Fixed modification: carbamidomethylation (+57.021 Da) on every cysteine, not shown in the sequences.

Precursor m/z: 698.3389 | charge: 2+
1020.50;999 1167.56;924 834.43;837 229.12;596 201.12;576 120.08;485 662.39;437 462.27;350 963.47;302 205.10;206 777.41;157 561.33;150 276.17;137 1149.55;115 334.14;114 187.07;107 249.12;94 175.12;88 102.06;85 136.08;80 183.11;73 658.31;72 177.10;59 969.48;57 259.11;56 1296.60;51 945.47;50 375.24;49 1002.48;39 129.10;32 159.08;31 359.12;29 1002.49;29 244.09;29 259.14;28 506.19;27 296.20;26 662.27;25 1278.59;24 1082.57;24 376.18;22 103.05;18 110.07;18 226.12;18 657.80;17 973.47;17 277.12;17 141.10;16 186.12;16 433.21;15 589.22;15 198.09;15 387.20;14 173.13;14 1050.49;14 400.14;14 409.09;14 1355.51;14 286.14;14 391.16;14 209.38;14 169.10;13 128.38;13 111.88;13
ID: VEFGEGDTVSVTR, 0.99
Mods: none
Chemical formula: C59H94N16O23
Matched intensity: 90%
Bonds covered: 12 of 12
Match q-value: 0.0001
Stretches of unproven order: none
Ion assignments:
1020.50;999[y10] 1167.56;924[y11] 834.43;837[y8] 229.12;596[b2] 201.12;576[a2] 120.08;485[F immonium] 662.39;437[y6] 462.27;350[y4] 963.47;302[y9] 205.10;206[internal FG] 777.41;157[y7] 561.33;150[y5] 276.17;137[y2] 1149.55;115[y11-H2O] 334.14;114[internal EFG] 187.07;107[internal GE] 249.12;94[internal EF-CO] 175.12;88[y1] 102.06;85[E immonium] 136.08;80[none] 183.11;73[none] 658.31;72[none] 177.10;59[internal FG-CO] 969.48;57[none] 259.11;56[internal EF-H2O] 1296.60;51[y12] 945.47;50[y9-H2O] 375.24;49[y3] 1002.48;39[none] 129.10;32[none] 159.08;31[internal GE-CO] 359.12;29[none] 1002.49;29[y10-H2O] 244.09;29[internal GEG] 259.14;28[y2-NH3] 506.19;27[none] 296.20;26[none] 662.27;25[none] 1278.59;24[y12-H2O] 1082.57;24[none] 376.18;22[b3] 103.05;18[none] 110.07;18[none] 226.12;18[none] 657.80;17[none] 973.47;17[none] 277.12;17[internal EF] 141.10;16[none] 186.12;16[none] 433.21;15[b4] 589.22;15[none] 198.09;15[none] 387.20;14[none] 173.13;14[none] 1050.49;14[none] 400.14;14[none] 409.09;14[none] 1355.51;14[none] 286.14;14[none] 391.16;14[internal FGEG] 209.38;14[none] 169.10;13[none] 128.38;13[none] 111.88;13[none]

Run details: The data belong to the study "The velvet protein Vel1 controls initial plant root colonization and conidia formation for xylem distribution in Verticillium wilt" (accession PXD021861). The sample was sourced from Verticillium dahliae JR2. Recorded for this sample: strain: JR2; material: mycelium; medium: potato dextrose medium; time: 72 h growth; extract: GFP-Trap affinity pull-down. The proteins underwent trypsin digestion. Data acquired on Q Exactive HF. Processing: isotope clusters collapsed and converted to charge 1; other peaks left as measured.